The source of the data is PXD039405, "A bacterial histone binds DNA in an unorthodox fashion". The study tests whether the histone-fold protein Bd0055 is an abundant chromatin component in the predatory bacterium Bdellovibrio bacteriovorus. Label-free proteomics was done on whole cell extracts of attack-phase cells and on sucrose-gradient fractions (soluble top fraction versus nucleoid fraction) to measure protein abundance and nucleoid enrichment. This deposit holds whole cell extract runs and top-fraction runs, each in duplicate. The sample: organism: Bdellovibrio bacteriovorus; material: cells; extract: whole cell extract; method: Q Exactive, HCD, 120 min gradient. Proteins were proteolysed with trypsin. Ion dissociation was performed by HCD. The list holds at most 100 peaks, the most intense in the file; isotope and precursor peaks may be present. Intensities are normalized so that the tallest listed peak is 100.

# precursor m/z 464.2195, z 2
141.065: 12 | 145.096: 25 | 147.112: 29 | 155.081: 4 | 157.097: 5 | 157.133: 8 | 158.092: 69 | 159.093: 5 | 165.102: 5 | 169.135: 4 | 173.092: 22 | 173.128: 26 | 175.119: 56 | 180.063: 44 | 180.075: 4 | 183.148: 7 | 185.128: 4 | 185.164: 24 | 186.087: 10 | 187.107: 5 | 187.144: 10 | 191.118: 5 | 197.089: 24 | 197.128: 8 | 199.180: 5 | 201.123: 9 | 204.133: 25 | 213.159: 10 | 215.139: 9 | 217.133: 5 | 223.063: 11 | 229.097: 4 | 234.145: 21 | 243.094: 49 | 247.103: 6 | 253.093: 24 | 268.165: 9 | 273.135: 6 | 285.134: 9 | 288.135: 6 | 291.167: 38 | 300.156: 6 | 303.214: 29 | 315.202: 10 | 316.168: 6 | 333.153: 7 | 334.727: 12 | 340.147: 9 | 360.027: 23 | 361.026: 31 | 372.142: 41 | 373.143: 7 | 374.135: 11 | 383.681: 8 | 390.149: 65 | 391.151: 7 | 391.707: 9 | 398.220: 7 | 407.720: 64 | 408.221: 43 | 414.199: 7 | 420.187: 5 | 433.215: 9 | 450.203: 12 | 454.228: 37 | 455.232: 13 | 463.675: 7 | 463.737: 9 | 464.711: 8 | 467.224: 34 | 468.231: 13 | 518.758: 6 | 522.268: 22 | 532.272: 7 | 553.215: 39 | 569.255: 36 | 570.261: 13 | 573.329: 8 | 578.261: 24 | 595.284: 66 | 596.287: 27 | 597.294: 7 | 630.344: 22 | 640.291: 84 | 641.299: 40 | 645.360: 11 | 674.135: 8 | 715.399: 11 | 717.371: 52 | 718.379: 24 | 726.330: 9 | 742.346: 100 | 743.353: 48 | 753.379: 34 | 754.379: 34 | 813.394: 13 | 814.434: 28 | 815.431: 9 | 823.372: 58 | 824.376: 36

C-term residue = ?
Arginine, symbol R.

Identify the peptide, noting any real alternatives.
NAFQYER
Confidence in the match: almost certain

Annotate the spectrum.
175.119 → y1 +R
467.224 → y3 +YE
595.284 → y4 +Q
742.346 → y5 +F
813.394 → y6 +A
186.087 → b2 +NA
333.153 → b3 +F
450.203 → y3-17
578.261 → y4-17
158.092 → a2
159.093 → a2 isotope
468.231 → y3 isotope
596.287 → y4 isotope
597.294 → y4 2nd isotope
743.353 → y5 isotope

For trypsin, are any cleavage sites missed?
No missed sites.

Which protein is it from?
Amine oxidase, flavin-containing (Bd2540, Q6MK71, Bdellovibrio bacteriovorus), residues 185 to 191.

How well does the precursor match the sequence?
The calculated m/z comes out at 464.2196, for an error of -0.2 ppm.